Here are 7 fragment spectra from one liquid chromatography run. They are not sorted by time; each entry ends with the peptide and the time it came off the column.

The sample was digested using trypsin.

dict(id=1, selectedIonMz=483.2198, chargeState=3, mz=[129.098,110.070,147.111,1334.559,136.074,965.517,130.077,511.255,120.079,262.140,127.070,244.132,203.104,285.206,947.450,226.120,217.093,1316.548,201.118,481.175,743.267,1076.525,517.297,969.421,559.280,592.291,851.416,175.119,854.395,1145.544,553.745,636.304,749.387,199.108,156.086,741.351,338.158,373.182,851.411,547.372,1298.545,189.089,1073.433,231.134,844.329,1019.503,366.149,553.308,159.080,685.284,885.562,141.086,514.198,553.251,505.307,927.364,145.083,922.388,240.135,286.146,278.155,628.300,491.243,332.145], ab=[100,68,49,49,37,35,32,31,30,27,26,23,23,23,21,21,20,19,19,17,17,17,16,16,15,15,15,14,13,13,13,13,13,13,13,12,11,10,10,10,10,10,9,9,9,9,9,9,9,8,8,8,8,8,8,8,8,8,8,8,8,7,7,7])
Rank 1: LGGNHDFDTTQN(deam)K (near certain)
Identified fragments:
- y1, 147.111
- y2, 262.140
- y4, 491.243
- y5, 592.291
- y7, 854.395
- y8, 969.421
- y9(2+), 553.745
- y12, 1334.559
- y12-H2O, 1316.548
- int. GGNH, 366.149
- H immonium, 110.070
- F immonium, 120.079
Retention time: 6.0 min

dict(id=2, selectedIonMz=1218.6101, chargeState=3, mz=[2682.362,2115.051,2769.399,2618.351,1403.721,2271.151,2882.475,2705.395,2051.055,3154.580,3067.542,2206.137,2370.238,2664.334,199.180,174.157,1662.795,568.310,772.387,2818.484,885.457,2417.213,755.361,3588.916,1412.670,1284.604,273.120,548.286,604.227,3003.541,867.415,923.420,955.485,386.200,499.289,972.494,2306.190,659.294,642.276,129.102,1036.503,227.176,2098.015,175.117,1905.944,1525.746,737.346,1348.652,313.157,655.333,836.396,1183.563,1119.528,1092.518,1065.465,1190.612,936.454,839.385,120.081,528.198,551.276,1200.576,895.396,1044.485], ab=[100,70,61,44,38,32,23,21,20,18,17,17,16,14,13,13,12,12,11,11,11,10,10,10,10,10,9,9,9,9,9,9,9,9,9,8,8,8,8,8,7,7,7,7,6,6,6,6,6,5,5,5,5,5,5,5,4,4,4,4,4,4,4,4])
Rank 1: LISNASGELSPSQVGVPIIEHLQTM(ox)LSSSNPFER (very likely)
Identified fragments:
- y1, 175.117
- y4, 548.286
- y7, 836.396
- y8, 923.420
- y9, 1036.503
- y10, 1183.563
- y11, 1284.604
- y12, 1412.670
- y13, 1525.746
- y14, 1662.795
- y18, 2115.051
- y20, 2271.151
- y24, 2682.362
- y25, 2769.399
- y26, 2882.475
- b2, 227.176
- b5, 499.289
- b8, 772.387
- b9, 885.457
- b10, 972.494
- b23, 2370.238
- b25, 2618.351
- b27, 2818.484
- y12-CH4SO, 1348.652
- y18-CH4SO, 2051.055
- y18-NH3, 2098.015
- y24-H2O, 2664.334
- y25-CH4SO, 2705.395
- b6-H2O, 568.310
- b8-NH3, 755.361
- b10-NH3, 955.485
- a2, 199.180
- int. SNA, 273.120
- F immonium, 120.081
Retention time: 76.1 min

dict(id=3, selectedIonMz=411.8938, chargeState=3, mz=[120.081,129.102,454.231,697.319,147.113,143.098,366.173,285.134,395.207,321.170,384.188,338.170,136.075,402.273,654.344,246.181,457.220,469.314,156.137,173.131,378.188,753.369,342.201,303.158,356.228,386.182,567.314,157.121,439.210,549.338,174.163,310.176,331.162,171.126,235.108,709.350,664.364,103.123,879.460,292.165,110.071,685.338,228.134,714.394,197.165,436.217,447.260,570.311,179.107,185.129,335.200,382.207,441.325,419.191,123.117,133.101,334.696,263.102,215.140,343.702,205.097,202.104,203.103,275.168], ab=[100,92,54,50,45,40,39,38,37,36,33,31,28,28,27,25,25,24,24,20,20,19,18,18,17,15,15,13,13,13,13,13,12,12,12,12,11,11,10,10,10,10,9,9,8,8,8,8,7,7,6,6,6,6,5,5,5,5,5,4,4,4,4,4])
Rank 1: FHTAIDFGVVK (near certain)
Identified fragments:
- y1, 147.113
- y2, 246.181
- y3(2+), 173.131
- y4, 402.273
- y5, 549.338
- y5(2+), 275.168
- y6, 664.364
- b2, 285.134
- b3, 386.182
- b4, 457.220
- b5, 570.311
- b6, 685.338
- y1-H2O, 129.102
- b4-H2O, 439.210
- int. DFGV, 419.191
- H immonium, 110.071
- F immonium, 120.081
Retention time: 34.8 min

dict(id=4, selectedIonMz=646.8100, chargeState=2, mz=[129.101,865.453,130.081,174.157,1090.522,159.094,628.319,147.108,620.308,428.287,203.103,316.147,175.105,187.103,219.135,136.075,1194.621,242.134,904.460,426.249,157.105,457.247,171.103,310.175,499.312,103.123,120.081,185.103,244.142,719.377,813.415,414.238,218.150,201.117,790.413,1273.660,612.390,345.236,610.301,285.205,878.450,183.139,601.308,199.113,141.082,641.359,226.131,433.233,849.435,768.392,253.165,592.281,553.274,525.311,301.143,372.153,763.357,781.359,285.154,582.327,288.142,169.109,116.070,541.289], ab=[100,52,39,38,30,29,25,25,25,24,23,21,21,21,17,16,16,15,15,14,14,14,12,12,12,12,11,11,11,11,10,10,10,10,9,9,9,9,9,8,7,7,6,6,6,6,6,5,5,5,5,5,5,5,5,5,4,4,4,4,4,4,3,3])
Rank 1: TTGENAVYFYK (near certain)
Identified fragments:
- y2, 310.175
- y3, 457.247
- y4, 620.308
- y5, 719.377
- y6, 790.413
- y7, 904.460
- y9, 1090.522
- b2, 203.103
- y1-H2O, 129.101
- a2, 175.105
- int. NAV, 285.154
- int. GENA, 372.153
- F immonium, 120.081
- Y immonium, 136.075
Retention time: 22.0 min

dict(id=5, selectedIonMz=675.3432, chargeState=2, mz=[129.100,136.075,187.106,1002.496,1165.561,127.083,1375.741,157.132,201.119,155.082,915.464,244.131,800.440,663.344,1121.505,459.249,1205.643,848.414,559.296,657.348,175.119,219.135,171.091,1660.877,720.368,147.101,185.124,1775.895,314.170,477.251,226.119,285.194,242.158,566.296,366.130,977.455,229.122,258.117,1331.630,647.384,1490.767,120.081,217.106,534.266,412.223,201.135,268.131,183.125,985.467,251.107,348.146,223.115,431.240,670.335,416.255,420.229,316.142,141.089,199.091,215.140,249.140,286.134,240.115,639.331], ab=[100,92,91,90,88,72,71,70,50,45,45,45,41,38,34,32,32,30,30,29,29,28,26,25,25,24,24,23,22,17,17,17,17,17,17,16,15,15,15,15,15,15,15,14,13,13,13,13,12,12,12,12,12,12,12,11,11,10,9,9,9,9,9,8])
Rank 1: AIYSDLQQQQR (near certain)
Identified fragments:
- y1, 175.119
- y3, 431.240
- y4, 559.296
- y6, 800.440
- y7, 915.464
- y8, 1002.496
- y9, 1165.561
- y5-NH3, 670.335
- y8-NH3, 985.467
- a2, 157.132
- int. YSD, 366.130
- Y immonium, 136.075
Retention time: 12.7 min

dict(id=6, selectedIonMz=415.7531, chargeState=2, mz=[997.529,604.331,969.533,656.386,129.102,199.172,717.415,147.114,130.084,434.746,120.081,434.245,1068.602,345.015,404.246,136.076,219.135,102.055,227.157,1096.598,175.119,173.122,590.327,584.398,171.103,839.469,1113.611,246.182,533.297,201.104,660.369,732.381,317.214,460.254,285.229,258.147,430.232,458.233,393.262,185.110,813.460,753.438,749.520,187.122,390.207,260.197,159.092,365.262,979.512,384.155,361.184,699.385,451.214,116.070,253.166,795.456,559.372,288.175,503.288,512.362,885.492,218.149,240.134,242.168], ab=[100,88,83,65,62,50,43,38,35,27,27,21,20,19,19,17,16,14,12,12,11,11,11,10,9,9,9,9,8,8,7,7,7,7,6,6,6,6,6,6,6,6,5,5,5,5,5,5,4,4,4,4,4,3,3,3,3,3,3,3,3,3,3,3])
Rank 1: IIAESGLK (near certain)
Identified fragments:
- y1, 147.114
- y2, 260.197
- y3, 317.214
- y4, 404.246
- y5, 533.297
- y6, 604.331
- y7, 717.415
- y1-H2O, 129.102
- y1-NH3, 130.084
- y5-H2O(2+), 258.147
- E immonium, 102.055
Retention time: 7.7 min

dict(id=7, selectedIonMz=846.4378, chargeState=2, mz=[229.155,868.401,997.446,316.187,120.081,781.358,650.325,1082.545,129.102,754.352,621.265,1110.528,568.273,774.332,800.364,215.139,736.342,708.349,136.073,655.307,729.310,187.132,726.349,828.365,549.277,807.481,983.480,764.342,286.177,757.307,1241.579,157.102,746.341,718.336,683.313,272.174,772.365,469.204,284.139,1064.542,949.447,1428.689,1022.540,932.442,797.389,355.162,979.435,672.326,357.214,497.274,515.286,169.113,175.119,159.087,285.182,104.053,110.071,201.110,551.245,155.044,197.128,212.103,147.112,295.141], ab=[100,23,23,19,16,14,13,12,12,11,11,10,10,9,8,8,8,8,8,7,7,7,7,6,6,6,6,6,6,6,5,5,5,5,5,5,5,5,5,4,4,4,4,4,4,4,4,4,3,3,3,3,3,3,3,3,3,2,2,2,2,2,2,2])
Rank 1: TLAAASPEQNVFFSPL (near certain)
Identified fragments:
- y2, 229.155
- y3, 316.187
- b2, 215.139
- b3, 286.177
- b4, 357.214
- b6, 515.286
- b10, 983.480
- b11, 1082.545
- b2-H2O, 197.128
- b6-H2O, 497.274
- b11-H2O, 1064.542
- int. PEQ, 355.162
- int. PEQN, 469.204
- int. PEQNV, 568.273
- F immonium, 120.081
Retention time: 72.9 min